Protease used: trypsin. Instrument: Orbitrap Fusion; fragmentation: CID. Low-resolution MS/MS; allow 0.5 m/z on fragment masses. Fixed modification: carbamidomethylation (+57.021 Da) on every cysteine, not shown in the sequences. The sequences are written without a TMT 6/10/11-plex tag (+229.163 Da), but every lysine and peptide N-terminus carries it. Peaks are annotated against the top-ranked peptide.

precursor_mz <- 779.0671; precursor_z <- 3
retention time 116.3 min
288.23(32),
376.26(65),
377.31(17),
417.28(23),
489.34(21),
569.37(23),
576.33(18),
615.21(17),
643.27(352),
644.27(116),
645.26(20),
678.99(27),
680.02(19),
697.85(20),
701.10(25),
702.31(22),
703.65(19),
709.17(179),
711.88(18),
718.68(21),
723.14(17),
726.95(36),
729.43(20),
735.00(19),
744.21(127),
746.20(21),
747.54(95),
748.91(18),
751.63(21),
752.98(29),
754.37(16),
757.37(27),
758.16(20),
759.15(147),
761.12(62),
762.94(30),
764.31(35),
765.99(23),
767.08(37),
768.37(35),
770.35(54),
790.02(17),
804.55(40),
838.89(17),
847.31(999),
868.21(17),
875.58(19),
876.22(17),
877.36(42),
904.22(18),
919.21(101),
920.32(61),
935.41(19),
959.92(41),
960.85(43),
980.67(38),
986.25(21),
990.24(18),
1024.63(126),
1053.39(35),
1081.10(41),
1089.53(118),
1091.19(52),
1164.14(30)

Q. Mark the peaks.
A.
288.23 → y2
417.28 → y3
643.27 → y5
644.27 → y5 isotope
709.17 → y10²⁺
847.31 → b10²⁺
919.21 → b5
920.32 → b5 isotope
959.92 → b12²⁺
1024.63 → b13²⁺
1081.10 → b14²⁺
1089.53 → b7-H2O

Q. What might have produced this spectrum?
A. WVCEDMGLKDPEELR, secure, 99%

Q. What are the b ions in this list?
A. b5, b10, b12, b13 and b14.

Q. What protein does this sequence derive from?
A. Transmembrane protein 132A (TMEM132A, Q24JP5), residues 999 to 1013.

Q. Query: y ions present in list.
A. y2, y3, y5 and y10.